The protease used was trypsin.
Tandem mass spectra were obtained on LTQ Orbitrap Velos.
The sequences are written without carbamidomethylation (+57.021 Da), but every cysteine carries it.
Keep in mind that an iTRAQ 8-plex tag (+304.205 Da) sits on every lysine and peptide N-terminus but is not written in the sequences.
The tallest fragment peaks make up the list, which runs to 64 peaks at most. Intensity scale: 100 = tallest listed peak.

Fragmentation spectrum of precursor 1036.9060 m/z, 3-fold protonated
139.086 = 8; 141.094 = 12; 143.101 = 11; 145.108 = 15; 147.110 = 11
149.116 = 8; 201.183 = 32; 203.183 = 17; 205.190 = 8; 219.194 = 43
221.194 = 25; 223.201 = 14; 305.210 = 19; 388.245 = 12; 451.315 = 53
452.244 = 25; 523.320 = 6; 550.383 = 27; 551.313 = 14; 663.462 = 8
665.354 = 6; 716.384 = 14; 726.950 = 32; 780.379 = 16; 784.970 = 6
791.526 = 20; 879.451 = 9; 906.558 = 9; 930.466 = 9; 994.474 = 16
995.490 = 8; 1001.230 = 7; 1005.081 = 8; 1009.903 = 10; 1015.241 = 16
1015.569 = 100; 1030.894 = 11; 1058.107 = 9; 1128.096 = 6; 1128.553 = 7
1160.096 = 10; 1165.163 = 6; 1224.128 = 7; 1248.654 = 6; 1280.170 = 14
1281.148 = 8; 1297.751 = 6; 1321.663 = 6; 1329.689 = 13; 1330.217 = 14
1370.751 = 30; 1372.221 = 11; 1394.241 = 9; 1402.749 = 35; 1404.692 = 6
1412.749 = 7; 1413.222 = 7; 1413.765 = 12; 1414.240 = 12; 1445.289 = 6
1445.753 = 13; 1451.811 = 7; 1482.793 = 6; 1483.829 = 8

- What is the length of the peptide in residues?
  The peptide is 19 residues long.

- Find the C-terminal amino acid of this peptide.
  It is lysine (K).

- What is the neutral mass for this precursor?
  3107.696 Da, where the mass equals 3 times (m/z − 1.00728).

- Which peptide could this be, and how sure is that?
  M[Oxidation]VNDVDFSSLLDNKDQIVK
Posterior probability: 99%

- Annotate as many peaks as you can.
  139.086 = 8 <?>; 141.094 = 12 <?>; 143.101 = 11 <?>; 145.108 = 15 <?>; 147.110 = 11 <?>
149.116 = 8 <?>; 201.183 = 32 <?>; 203.183 = 17 <?>; 205.190 = 8 <?>; 219.194 = 43 <?>
221.194 = 25 <?>; 223.201 = 14 <?>; 305.210 = 19 <whole tag>; 388.245 = 12 <?>; 451.315 = 53 <y1>
452.244 = 25 <b1>; 523.320 = 6 <a2>; 550.383 = 27 <y2>; 551.313 = 14 <b2>; 663.462 = 8 <y3>
665.354 = 6 <b3>; 716.384 = 14 <b4-CH4SO>; 726.950 = 32 <y7(2+)>; 780.379 = 16 <b4>; 784.970 = 6 <?>
791.526 = 20 <y4>; 879.451 = 9 <b5>; 906.558 = 9 <y5>; 930.466 = 9 <?>; 994.474 = 16 <b6>
995.490 = 8 <?>; 1001.230 = 7 <?>; 1005.081 = 8 <?>; 1009.903 = 10 <?>; 1015.241 = 16 <?>
1015.569 = 100 <prec-CH4SO(3+)>; 1030.894 = 11 <prec-H2O(3+)>; 1058.107 = 9 <y13(2+)>; 1128.096 = 6 <?>; 1128.553 = 7 <?>
1160.096 = 10 <?>; 1165.163 = 6 <y15(2+)>; 1224.128 = 7 <?>; 1248.654 = 6 <?>; 1280.170 = 14 <b17(2+)>
1281.148 = 8 <?>; 1297.751 = 6 <?>; 1321.663 = 6 <?>; 1329.689 = 13 <b18(2+)>; 1330.217 = 14 <?>
1370.751 = 30 <?>; 1372.221 = 11 <?>; 1394.241 = 9 <?>; 1402.749 = 35 <?>; 1404.692 = 6 <?>
1412.749 = 7 <?>; 1413.222 = 7 <?>; 1413.765 = 12 <?>; 1414.240 = 12 <?>; 1445.289 = 6 <?>
1445.753 = 13 <?>; 1451.811 = 7 <?>; 1482.793 = 6 <?>; 1483.829 = 8 <?>

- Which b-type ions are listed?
  b1, b2, b3, b4, b5, b6, b17 and b18.

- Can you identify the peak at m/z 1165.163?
  Assignment for m/z 1165.163: y15(2+), i.e. the last 15 residues (VDFSSLLDNKDQIVK), charge 2+.